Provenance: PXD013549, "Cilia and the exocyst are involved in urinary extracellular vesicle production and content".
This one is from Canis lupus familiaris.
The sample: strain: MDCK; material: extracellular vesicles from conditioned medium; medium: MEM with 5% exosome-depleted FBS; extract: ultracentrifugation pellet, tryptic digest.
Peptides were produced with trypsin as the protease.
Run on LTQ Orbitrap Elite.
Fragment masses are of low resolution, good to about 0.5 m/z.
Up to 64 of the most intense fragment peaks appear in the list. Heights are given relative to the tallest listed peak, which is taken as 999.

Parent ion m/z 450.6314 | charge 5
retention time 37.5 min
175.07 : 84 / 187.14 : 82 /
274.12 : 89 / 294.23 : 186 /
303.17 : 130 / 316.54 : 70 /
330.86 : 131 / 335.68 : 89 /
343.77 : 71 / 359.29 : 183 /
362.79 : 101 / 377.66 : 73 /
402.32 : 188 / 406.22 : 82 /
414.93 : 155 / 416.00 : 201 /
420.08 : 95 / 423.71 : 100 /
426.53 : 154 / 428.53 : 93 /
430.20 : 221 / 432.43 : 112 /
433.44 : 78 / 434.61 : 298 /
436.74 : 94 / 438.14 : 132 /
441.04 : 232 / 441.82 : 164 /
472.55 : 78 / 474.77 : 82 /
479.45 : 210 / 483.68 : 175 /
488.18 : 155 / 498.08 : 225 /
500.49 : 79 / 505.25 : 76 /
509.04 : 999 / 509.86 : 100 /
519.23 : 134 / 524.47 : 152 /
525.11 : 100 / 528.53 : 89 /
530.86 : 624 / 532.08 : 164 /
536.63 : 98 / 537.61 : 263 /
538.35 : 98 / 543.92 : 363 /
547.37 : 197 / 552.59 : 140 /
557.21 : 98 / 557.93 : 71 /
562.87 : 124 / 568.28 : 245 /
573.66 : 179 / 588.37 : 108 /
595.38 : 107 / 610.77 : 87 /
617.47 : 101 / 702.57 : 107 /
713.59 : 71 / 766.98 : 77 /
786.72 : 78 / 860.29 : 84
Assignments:
y1 175.07
y2 303.17
y3 402.32
b2 294.23
b5 547.37
b10++ 509.04
b13++ 702.57
b16++ 860.29
b4-H2O 430.20
b10-H2O++ 500.49
b6++ or y5++ 330.86
b7++ or y6++ 359.29
y14+++ or b15+++ 530.86
Candidate peptides:
1. HRPGVLGGENEKEEGEEVKR | firm, 99%
Formula: C93H153N31O34
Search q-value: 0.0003
Protein's organism: Canis lupus
Neutral mass: 2248.121 Da